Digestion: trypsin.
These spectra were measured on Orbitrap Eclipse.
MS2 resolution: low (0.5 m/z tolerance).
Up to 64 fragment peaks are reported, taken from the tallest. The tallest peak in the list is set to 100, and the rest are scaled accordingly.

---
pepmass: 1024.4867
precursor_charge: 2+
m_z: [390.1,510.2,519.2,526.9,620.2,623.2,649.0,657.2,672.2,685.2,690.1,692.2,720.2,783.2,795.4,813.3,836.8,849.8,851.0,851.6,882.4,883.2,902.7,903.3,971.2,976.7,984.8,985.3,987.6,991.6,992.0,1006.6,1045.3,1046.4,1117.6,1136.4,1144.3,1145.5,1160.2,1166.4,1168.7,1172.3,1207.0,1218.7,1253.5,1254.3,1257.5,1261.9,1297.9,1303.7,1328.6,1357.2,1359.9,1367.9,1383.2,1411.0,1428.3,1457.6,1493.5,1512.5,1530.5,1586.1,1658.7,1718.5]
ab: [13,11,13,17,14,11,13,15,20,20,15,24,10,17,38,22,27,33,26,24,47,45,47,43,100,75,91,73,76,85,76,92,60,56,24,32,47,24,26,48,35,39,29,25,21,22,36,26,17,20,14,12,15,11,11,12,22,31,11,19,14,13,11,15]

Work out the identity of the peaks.
390.1 y4, 519.2 y5, 795.4 y7, 882.4 y8, 1045.3 y9, 1144.3 y10, 1257.5 y11, 1328.6 y12, 1457.6 y13, 720.2 b7, 1166.4 b11, 1253.5 b12, 1658.7 b15, 985.3 b10-H2O, 692.2 a7

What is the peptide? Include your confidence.
ATMSAEEALVYSYIEASGR
Estimated probability: 99%

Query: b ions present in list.
b7, b11, b12 and b15.

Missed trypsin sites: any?
None.

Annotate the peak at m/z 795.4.
The peak at m/z 795.4 comes from y7, that is, the last 7 residues (YIEASGR), charge 1+.